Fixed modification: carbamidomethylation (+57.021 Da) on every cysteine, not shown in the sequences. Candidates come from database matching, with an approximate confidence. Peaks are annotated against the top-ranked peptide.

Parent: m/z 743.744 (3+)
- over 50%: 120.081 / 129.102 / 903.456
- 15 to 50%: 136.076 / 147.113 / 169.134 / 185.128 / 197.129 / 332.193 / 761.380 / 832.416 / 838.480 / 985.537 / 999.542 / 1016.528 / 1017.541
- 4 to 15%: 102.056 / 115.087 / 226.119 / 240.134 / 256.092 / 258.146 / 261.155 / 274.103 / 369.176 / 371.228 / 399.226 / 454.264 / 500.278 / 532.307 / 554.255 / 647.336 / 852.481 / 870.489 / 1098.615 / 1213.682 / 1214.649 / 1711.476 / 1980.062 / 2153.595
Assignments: 147.113 y1 +K, 261.155 y2 +N, 332.193 y3 +A, 532.307 y5 +SI, 647.336 y6 +D, 761.380 y7 +N, 832.416 y8 +A, 903.456 y9 +A, 1016.528 y10 +I, 258.146 b2 +EK, 371.228 b3 +L, 870.489 b8, 1213.682 b11 +FPV, 129.102 y1-H2O, 240.134 b2-H2O, 852.481 b8-H2O, 999.542 b9-H2O, 500.278 b9-H2O^2+, 102.056 a1, 169.134 PV-CO internal, 185.128 IA internal, 197.129 PV internal, 399.226 LGVE internal, 120.081 immonium F
Sequences that fit:
  EKLGVEITFPVIAANDSIANK | 99%
Elemental formula: C100H165N25O32
Cleavages seen: 12 of 20
Stretches of unproven order: E1-K2, G4-T8, F9-V11, S17-I18

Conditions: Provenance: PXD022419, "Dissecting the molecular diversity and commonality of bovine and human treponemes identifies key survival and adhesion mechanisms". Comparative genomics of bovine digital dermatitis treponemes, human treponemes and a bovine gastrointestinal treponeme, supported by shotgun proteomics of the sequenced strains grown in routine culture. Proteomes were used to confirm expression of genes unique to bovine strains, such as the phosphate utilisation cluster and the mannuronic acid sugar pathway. Experimental condition: organism: Treponema pedis; material: cell pellet. Peptides were generated by digestion with trypsin. Instrument of acquisition: Q Exactive.